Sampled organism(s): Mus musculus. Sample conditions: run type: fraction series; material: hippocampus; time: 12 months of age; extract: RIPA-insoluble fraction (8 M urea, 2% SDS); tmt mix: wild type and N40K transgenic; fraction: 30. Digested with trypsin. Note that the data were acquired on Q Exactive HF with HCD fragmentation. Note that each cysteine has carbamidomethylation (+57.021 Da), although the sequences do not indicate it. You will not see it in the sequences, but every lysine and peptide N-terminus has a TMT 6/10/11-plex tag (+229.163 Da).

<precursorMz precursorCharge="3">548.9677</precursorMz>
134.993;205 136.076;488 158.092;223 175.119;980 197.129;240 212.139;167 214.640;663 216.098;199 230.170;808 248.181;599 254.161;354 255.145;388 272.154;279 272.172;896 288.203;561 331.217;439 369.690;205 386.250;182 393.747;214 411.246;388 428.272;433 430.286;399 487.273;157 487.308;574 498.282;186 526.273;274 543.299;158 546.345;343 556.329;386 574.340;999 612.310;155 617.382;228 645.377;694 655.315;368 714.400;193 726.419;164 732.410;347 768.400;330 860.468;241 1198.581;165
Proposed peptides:
  TVGSASQLEDRPR: 99%
Modifications: only the fixed ones
Molecular formula: C65[13C]4H118N21[15N]O24
Precursor error: +1.1 ppm
Intensity explained: 77%
Neutral mass: 1643.881 Da
Residues whose order the peaks leave open: L8-E9
Assignments:
134.993;205[?] 136.076;488[?] 158.092;223[y1-NH3] 175.119;980[y1] 197.129;240[?] 212.139;167[?] 214.640;663[y3++] 216.098;199[SQ internal] 230.170;808[intact tag] 248.181;599[?] 254.161;354[y2-H2O] 255.145;388[y2-NH3] 272.154;279[y4++] 272.172;896[y2] 288.203;561[?] 331.217;439[b1] 369.690;205[?] 386.250;182[?] 393.747;214[?] 411.246;388[y3-NH3] 428.272;433[y3] 430.286;399[b2] 487.273;157[?] 487.308;574[b3] 498.282;186[?] 526.273;274[y4-NH3] 543.299;158[y4] 546.345;343[a4] 556.329;386[b4-H2O] 574.340;999[b4] 612.310;155[?] 617.382;228[a5] 645.377;694[b5] 655.315;368[y5-NH3] 714.400;193[b6-H2O] 726.419;164[?] 732.410;347[b6] 768.400;330[y6-NH3] 860.468;241[b7] 1198.581;165[y11-NH3]